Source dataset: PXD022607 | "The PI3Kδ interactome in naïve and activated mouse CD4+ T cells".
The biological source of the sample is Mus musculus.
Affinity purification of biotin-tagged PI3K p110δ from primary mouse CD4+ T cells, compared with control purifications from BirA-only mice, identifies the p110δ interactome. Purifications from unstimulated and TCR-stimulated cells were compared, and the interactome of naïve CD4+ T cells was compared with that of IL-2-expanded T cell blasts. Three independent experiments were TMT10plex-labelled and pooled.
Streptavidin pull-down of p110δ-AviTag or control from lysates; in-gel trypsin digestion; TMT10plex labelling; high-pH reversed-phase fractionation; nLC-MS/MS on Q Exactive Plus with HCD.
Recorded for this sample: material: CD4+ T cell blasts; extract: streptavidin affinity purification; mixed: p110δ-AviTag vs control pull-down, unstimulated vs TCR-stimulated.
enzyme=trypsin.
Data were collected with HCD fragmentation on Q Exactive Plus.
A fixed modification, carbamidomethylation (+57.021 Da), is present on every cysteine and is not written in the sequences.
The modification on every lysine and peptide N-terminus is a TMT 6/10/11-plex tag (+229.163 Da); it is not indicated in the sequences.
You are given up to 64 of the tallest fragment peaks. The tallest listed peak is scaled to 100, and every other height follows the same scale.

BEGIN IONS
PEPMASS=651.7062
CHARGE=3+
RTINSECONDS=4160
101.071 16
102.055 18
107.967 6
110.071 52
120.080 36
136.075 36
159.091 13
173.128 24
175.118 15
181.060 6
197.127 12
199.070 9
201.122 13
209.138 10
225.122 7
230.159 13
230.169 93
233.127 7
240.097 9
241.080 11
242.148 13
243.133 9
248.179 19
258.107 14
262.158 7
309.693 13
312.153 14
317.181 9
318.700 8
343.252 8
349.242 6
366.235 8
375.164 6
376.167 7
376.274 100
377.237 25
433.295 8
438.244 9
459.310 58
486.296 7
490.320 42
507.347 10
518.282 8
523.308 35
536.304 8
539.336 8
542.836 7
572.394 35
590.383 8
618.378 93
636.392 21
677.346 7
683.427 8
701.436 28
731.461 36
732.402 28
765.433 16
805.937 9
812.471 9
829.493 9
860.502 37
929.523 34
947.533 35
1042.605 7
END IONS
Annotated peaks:
mz,ion
376.274,y_1
618.378,b_3
230.169,cleaved tag
459.310,y_2-64
490.320,b_2
860.502,b_5
731.461,b_4
120.080,imm(F)
572.394,y_3-64
947.533,b_6
523.308,y_2
929.523,b_6-18
701.436,y_4-64
732.402,y_10^2
377.237,b_1
173.128,int. SL-28
636.392,y_3
102.055,imm(E)
101.071,imm(Q)
765.433,y_4
258.107,int. QE
201.122,int. SL
242.148,int. LQ
230.159,y_2-64^2
829.493,y_5-64
240.097,int. QE-18
438.244,y_5-18^2
243.133,int. LE
590.383,a_3
318.700,y_3^2
262.158,y_2^2
1042.605,b_7-18
225.122,int. LE-18
349.242,a_1
Candidate: FLQLESLQELM(+15.99)K
Match probability: 0.99
Calculated monoisotopic mass: 1952.1058 Da; Precursor mass error: -4.6 ppm; Intensity explained: 73%; Protein match: Golgi-specific brefeldin A-resistance guanine nucleotide exchange factor 1 (Gbf1, Q6DFZ1); Taxon: Mus musculus; Stretches of unproven order: L7-Q8